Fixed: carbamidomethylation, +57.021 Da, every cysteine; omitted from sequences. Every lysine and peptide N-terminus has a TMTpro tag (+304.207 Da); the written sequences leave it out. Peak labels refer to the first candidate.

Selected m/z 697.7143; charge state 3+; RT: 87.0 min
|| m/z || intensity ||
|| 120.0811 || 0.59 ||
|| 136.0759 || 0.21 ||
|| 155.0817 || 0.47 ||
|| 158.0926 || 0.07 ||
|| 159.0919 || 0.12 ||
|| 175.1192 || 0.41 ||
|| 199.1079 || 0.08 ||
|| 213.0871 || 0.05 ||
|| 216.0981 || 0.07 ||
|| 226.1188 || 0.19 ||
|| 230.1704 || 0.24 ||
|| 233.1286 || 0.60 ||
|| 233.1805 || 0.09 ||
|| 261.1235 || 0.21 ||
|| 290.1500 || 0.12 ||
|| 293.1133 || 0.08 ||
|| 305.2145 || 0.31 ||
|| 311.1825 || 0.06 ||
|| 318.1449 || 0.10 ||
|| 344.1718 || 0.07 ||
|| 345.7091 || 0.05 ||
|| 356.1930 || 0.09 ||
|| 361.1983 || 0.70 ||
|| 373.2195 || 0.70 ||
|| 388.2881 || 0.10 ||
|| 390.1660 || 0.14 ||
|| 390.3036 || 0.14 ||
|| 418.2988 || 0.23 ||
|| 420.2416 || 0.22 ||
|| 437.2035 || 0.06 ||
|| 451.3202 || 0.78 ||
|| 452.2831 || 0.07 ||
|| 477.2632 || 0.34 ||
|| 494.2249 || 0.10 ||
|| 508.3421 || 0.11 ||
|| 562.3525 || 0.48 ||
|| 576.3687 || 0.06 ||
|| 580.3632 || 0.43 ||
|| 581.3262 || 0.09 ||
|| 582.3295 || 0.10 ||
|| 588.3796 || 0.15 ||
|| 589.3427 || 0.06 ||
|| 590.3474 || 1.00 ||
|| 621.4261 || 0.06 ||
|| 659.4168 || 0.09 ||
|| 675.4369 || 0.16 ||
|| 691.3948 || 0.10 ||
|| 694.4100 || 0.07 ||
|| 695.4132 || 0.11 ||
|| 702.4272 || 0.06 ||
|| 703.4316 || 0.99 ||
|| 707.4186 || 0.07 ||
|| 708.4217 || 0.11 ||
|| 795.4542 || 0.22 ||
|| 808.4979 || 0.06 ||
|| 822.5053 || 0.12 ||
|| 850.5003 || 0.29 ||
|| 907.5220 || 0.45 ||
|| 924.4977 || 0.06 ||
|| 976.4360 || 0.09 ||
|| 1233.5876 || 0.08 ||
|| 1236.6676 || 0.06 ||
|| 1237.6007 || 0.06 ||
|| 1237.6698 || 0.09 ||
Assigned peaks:
451.3202 → y1
580.3632 → y2
708.4217 → y3
795.4542 → y4
924.4977 → y5
420.2416 → b1
477.2632 → b2
590.3474 → b3
703.4316 → b4
850.5003 → b5
907.5220 → b6
691.3948 → y3-NH3
345.7091 → y3-H2O^2+
562.3525 → a3
675.4369 → a4
822.5053 → a5
155.0817 → internal GP
216.0981 → internal SQ
233.1286 → internal PY-CO
261.1235 → internal PY
293.1133 → internal YE
318.1449 → internal GPY
390.1660 → internal PYE
120.0811 → immonium F
136.0759 → immonium Y
305.2145 → whole tag
Top hit: DGLLFGPYESQEK
Probability correct: 0.99
Modifications: only the fixed ones
Monoisotopic mass: 2090.1181 Da
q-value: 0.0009
Protein: Dimethylglycine dehydrogenase, mitochondrial (Dmgdh, Q63342)
Neutral mass: 2090.121 Da

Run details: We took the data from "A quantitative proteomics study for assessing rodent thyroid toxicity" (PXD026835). The sample was obtained from Rattus norvegicus. The proteins underwent trypsin digestion. These are HCD spectra acquired on Q Exactive HF.